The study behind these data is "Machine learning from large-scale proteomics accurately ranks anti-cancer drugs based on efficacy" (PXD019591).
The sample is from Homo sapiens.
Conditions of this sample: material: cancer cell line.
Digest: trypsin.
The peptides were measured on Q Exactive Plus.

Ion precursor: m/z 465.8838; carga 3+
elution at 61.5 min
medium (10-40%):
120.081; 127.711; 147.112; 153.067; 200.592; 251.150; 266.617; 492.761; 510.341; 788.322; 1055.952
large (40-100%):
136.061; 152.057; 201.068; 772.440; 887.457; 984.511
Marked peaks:
| m/z | ion |
|---|---|
| 147.112 | y1 |
| 510.341 | y4 |
| 772.440 | y6 |
| 887.457 | y7 |
| 984.511 | y8 |
| 492.761 | y8²⁺ |
| 788.322 | b7-H3PO4 |
| 251.150 | LH internal |
| 120.081 | immonium F |
Proposed sequence: IS[Phospho]MPDFDLHLK - firm
Modified residues: phosphorylation on S2
Formula: C60H95N14O20PS
Intensity explained: 50%
Protein's organism: Homo sapiens
Neutral mass: 1394.630 Da